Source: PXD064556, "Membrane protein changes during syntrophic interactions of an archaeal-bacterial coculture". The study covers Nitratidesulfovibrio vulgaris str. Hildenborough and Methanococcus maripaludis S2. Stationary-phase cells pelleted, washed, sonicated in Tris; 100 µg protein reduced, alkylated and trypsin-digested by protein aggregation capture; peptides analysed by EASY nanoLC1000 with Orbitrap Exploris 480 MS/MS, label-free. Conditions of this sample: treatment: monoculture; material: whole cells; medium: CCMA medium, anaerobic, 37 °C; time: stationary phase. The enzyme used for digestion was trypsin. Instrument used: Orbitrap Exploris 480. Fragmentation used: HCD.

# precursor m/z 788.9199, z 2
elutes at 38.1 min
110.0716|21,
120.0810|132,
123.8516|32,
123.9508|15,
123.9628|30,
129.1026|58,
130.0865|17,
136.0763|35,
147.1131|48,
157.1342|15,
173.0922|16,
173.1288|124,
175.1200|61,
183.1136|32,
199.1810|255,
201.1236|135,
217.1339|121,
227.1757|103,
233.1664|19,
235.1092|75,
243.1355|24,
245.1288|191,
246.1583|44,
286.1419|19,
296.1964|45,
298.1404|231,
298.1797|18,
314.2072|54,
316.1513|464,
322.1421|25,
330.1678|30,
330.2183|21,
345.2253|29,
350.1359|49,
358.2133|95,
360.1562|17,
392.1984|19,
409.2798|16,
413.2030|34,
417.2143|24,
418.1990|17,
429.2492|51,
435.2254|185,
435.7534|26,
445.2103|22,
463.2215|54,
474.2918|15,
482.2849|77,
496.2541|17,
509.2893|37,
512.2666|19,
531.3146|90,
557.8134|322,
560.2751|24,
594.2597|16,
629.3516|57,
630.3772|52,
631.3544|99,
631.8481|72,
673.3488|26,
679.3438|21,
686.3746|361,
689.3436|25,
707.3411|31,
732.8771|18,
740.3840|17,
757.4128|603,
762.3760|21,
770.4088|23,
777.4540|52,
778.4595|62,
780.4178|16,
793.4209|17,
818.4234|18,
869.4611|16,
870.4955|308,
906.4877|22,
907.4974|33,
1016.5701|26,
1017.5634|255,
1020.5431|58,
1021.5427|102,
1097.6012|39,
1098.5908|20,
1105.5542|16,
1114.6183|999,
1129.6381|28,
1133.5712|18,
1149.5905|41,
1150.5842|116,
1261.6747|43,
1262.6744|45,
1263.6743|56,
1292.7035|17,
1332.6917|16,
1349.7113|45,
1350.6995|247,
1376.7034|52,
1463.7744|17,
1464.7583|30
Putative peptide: LSDFPFIAGFHVAR - secure, 99%
Modifications: none
Chemical formula: C76H109N19O18
Theoretical neutral mass: 1575.8198 Da
Precursor error: +3.5 ppm
Share of listed intensity explained: 68%
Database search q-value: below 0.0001
From protein: Hydrogenase expression/formation protein related (MMP0291, Q6M0H9)
Position in protein: 138-151
Species: Methanococcus maripaludis
Order not shown by the fragments: L1-S2
Peak labels: 1114.6183: y10, 757.4128: y7, 316.1513: b3, 686.3746: y6, 557.8134: y10²⁺, 870.4955: y8, 1017.5634: y9, 298.1404: b3-H2O, 245.1288: FP internal, 435.2254: a4, 201.1236: b2, 120.0810: imm. F, 173.1288: a2, 217.1339: FP-CO internal, 631.3544: y11²⁺, 358.2133: PFI internal, 482.2849: y4, 175.1200: y1, 629.3516: y5, 463.2215: b4, 1376.7034: y12, 429.2492: PFIA internal, 350.1359: SDF internal, 246.1583: y2, 1261.6747: y11, 1097.6012: y10-NH3, 509.2893: y9²⁺, 183.1136: b2-H2O, 707.3411: b6, 345.2253: y3, 435.7534: y8²⁺, 560.2751: b5, 445.2103: b4-H2O, 679.3438: a6, 110.0716: imm. H, 392.1984: FPF internal, 360.1562: DFP internal, 740.3840: y7-NH3, 780.4178: prec-NH3²⁺
Probable second peptide in the scan: LISLENEFVGEVVK (2+), giving 147.1131: y1, 227.1757: b2, 314.2072: b3, 474.2918: y4, 531.3146: y5, 777.4540: y7, 1020.5431: y9, 1262.6744: y11